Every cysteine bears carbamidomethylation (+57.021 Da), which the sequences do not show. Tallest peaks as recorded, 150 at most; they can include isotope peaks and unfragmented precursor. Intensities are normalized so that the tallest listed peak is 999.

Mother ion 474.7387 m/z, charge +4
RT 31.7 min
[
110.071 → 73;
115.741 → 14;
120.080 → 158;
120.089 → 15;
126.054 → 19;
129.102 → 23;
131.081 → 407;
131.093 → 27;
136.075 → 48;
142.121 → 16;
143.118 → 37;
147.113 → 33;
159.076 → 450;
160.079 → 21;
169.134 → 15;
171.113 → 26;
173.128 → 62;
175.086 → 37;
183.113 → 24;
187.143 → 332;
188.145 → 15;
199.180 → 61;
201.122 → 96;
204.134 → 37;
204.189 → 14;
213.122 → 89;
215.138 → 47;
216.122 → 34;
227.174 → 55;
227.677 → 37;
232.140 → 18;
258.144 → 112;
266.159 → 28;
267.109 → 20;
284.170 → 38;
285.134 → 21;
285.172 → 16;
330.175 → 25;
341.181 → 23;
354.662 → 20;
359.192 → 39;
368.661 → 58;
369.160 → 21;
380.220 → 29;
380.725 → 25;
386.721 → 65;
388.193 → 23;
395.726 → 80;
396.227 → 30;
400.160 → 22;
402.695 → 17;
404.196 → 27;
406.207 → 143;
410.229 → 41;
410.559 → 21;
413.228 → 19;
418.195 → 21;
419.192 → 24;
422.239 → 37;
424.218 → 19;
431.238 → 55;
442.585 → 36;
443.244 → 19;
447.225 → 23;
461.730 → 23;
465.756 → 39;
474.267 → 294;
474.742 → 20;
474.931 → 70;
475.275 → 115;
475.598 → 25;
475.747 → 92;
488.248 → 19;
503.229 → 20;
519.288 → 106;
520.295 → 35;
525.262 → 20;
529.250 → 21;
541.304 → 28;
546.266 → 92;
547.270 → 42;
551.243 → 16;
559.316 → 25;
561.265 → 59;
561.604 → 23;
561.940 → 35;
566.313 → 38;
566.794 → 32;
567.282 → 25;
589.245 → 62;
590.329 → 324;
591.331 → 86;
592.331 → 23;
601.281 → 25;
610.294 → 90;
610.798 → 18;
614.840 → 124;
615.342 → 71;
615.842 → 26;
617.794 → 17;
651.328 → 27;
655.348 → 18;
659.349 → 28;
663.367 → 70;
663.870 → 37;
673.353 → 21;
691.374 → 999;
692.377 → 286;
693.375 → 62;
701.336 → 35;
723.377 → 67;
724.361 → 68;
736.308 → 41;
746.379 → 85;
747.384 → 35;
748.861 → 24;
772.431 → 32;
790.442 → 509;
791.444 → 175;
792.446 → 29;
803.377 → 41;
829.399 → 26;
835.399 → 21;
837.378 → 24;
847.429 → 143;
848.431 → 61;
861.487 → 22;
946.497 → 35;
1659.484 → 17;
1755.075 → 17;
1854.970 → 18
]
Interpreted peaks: 147.113 y1 +K, 284.170 y2 +H, 431.238 y3 +F, 216.122 y3(2+), 546.266 y4 +D, 659.349 y5 +L, 330.175 y5(2+), 746.379 y6 +S, 847.429 y7 +T, 424.218 y7(2+), 946.497 y8 +V, 748.861 y12(2+), 561.265 y14(3+) +NA, 215.138 b2 +TL, 803.377 b7, 525.262 b9(2+) +FV, 129.102 y1-H2O, 266.159 y2-H2O, 413.228 y3-H2O, 610.294 b11-H2O(2+), 187.143 a2, 474.742 prec(4+), 400.160 int(DFH), 110.071 immonium H, 120.080 immonium F, 188.145 a2 M+1, 285.172 y2 M+1, 547.270 y4 M+1, 561.604 y14(3+) M+1, 561.940 y14(3+) M+2, 610.798 b11-H2O(2+) M+1, 747.384 y6 M+1, 848.431 y7 M+1
Best candidate: TLNAHEHFVTSLDFHK
How sure: high
Modifications: none; Molecular formula: C86H126N24O25; Calculated mass: 1894.9326 Da; Explained intensity: 20%; Bonds covered: 11 of 15; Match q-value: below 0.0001; Protein's organism: Homo sapiens; Observed mass: 1894.926 Da; Order not shown by the fragments: T1-L2, N3-A4, H5-H7

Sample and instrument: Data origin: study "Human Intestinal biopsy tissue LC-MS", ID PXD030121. The sample originates from Homo sapiens. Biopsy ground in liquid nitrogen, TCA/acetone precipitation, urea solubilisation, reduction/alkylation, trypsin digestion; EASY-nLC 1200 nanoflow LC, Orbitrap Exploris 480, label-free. Experimental condition: material: colon biopsy tissue; clinical group: severe ulcerative colitis; treatment: none (no infliximab history). The protein sample was treated with trypsin for digestion. The peptide ions were fragmented by HCD; the mass spectrometer was Orbitrap Exploris 480.